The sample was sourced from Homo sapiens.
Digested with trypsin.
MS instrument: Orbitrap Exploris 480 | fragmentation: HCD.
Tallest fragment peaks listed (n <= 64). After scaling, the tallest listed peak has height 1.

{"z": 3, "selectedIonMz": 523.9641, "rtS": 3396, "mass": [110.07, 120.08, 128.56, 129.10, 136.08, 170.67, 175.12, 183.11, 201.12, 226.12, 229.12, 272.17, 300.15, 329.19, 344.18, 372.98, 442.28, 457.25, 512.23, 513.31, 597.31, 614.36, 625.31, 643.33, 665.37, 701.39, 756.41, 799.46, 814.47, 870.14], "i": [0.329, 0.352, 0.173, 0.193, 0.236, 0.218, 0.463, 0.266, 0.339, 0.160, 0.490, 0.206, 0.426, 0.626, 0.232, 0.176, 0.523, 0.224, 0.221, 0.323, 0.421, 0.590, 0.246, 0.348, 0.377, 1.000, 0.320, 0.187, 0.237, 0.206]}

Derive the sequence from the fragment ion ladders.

The precursor sits at m/z 523.9641 with charge 3+, so the neutral mass is 1568.870 Da.

y series | from C-terminus | start H2O + H+ (19.018):
y1 175.12: +156.10 = R
y2 272.17: +97.05 = P
y3 329.19: +57.02 = G
y4 442.28: +113.09 = L/I
y5 513.31: +71.03 = A
y6 614.36: +101.05 = T
y7 701.39: +87.03 = S
y8 814.47: +113.08 = L/I
From the last y ion to the intact peptide (MH+): 755.41 = an unread stretch

b ions: N-terminus first, starting mass one proton (1.007):
b2 229.12: +228.11 = maybe D + L/I, or E + V, or M + P; order not shown
b3 300.15: +71.03 = A
b? 643.33: +343.18 = an unread stretch
b? 756.41: +113.08 = L/I

These singly charged ions give only part of the sequence: [gap 228.11]A[gap 343.18]LLSTALGPR. Read L as L or I.

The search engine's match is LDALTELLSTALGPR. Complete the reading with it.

228.11 Da is LD, whose residues add up to 228.111.
343.18 Da is LTE, whose residues add up to 343.174.
Calculated mass 1568.877 Da; observed 1568.870 Da.

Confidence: firm
Fragment annotation: 175.12 = y1 | 272.17 = y2 | 329.19 = y3 | 442.28 = y4 | 513.31 = y5 | 614.36 = y6 | 701.39 = y7 | 814.47 = y8 | 229.12 = b2 | 300.15 = b3 | 643.33 = b6 | 756.41 = b7 | 625.31 = b6-H2O | 201.12 = a2 | 344.18 = internal LTE